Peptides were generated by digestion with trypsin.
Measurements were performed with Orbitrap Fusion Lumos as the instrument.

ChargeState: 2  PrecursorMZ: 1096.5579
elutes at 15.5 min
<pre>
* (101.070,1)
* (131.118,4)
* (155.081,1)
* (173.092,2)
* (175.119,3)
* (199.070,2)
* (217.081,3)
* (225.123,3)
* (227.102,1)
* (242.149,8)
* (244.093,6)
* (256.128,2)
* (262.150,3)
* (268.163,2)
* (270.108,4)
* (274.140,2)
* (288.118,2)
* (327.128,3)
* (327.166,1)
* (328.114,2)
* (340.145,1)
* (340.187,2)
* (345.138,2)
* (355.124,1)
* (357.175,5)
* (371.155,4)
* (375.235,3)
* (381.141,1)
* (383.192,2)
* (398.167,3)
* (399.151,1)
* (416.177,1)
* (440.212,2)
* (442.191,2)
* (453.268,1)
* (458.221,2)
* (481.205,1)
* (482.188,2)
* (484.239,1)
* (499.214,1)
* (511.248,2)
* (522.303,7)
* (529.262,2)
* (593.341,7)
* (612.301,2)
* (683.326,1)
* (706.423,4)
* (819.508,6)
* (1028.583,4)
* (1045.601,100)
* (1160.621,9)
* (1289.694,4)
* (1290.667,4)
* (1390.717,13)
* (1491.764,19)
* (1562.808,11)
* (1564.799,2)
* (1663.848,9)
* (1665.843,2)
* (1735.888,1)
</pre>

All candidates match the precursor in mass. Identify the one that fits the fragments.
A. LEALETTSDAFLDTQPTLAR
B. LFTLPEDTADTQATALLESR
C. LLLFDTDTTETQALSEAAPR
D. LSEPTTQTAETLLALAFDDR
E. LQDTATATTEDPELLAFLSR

E, peptide LQDTATATTEDPELLAFLSR. Matched b and y ions stand at 1 for A, 2 for B, 2 for C, 1 for D and 17 for E.

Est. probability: 99%
Interpreted peaks: y1 (175.119); y2 (262.150); y3 (375.235); y4 (522.303); y5 (593.341); y6 (706.423); y7 (819.508); y9 (1045.601); y10 (1160.621); y12 (1390.717); y13 (1491.764); y14 (1562.808); y15 (1663.848); b2 (242.149); b3 (357.175); b4 (458.221); b5 (529.262); y9-NH3 (1028.583); b2-NH3 (225.123); b3-NH3 (340.145); b4-H2O (440.212); b5-H2O (511.248); b6-H2O (612.301); b7-H2O (683.326); int TA-H2O (155.081); int TA (173.092); int DT-H2O (199.070); int DT (217.081); int PE (227.102); int QD (244.093); int TAT-H2O (256.128); int DTA-H2O (270.108); int TAT (274.140); int DTA (288.118); int QDT-H2O (327.128); int PEL (340.187); int QDT (345.138); int QDTA (416.177); int PELL (453.268); immonium Q (101.070)